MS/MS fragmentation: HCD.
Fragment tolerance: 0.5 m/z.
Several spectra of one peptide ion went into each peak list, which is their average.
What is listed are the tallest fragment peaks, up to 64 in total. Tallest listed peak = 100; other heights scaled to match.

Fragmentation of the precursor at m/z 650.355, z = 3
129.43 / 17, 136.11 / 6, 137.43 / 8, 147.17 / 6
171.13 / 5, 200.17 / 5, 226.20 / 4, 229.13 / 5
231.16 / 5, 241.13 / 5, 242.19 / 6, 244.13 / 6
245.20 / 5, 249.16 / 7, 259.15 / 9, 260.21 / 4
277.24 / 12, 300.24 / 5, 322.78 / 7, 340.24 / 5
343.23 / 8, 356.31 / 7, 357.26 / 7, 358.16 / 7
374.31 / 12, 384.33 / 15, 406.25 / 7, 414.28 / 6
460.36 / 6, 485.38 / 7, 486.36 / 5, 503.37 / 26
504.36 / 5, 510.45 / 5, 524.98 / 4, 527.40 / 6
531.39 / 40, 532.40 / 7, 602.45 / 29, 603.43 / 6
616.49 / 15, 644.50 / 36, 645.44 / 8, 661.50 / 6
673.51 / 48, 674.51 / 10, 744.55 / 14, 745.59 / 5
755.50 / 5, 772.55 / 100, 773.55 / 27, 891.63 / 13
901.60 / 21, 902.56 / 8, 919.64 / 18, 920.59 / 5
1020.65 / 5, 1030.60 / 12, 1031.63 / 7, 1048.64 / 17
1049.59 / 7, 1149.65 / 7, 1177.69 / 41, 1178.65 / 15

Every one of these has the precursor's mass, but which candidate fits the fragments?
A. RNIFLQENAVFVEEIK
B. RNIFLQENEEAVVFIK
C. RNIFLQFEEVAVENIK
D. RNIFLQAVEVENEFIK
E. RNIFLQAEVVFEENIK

Candidate C. Matched fragment ions of the b and y series: 13 for A, 12 for B, 19 for C, 11 for D and 13 for E.

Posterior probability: 99%
What each peak is:
* 147.17 = y1
* 322.78 = b5 2+
* 357.26 = y3-NH3
* 374.31 = y3
* 384.33 = b3
* 460.36 = b7 2+
* 485.38 = y4-H2O
* 503.37 = y4
* 504.36 = y4 M+1
* 524.98 = b8 2+
* 531.39 = b4
* 532.40 = b4 M+1
* 602.45 = y5
* 603.43 = y5 M+1
* 616.49 = a5
* 644.50 = b5
* 645.44 = b5 M+1
* 673.51 = y6
* 744.55 = a6
* 772.55 = y7 or b6
* 891.63 = a7
* 901.60 = y8
* 919.64 = b7
* 920.59 = b7 M+1
* 1030.60 = y9
* 1048.64 = b8
* 1049.59 = b8 M+1
* 1177.69 = y10 or b9